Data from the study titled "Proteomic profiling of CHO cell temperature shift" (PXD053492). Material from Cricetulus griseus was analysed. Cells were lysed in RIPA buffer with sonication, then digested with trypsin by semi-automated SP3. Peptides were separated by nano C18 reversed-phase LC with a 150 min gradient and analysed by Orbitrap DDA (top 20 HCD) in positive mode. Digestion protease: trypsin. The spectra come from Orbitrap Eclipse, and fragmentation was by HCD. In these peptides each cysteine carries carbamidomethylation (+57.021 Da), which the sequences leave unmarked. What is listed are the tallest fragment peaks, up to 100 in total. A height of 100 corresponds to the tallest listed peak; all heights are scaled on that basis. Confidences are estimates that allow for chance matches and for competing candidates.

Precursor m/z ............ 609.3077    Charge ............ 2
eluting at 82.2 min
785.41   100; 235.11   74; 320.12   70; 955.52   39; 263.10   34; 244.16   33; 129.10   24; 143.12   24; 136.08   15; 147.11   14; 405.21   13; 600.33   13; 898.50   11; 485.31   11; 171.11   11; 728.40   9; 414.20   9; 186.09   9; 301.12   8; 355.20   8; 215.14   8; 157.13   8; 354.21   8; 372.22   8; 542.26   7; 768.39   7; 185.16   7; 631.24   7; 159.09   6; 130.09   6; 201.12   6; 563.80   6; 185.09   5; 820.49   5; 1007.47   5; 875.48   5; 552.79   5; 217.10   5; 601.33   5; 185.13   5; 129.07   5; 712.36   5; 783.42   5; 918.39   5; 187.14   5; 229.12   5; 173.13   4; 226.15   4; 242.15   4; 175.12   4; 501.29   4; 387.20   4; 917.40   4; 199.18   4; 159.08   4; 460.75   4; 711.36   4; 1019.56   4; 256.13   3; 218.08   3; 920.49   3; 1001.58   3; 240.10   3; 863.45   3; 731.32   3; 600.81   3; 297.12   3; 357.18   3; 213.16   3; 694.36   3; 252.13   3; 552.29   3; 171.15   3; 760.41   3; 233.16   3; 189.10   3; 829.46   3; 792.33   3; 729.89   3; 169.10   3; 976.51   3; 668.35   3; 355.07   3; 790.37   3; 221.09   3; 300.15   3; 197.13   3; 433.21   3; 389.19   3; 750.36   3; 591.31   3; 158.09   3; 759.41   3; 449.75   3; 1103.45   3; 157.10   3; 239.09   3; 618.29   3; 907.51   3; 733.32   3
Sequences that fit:
1. N[+0.9840]FGIGQDIQPK, probability 95%
Elemental formula: C54H84N14O18; Monoisotopic mass: 1216.6088 Da; Bonds covered: 9 of 10; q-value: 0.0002; Measured neutral mass: 1216.601 Da; Residues whose order the peaks leave open: N1-F2
Peak identities: 129.10 is y1-H2O; 130.09 is y1-NH3; 143.12 is internal-GI-CO; 147.11 is y1; 158.09 is internal-GQ-CO; 171.11 is internal-GI; 186.09 is internal-GQ; 201.12 is internal-DI-CO; 226.15 is y2-H2O; 229.12 is internal-DI; 235.11 is a2; 242.15 is internal-IQ; 244.16 is y2; 263.10 is b2; 301.12 is internal-GQD; 320.12 is b3; 354.21 is y3-H2O; 355.20 is y3-NH3; 357.18 is internal-QDI; 372.22 is y3; 405.21 is a4; 414.20 is internal-IGQD; 433.21 is b4; 449.75 is y8 2+; 485.31 is y4; 600.33 is y5; 618.29 is b6; 711.36 is y6-NH3; 728.40 is y6; 733.32 is b7; 768.39 is y7-NH3; 785.41 is y7; 898.50 is y8; 955.52 is y9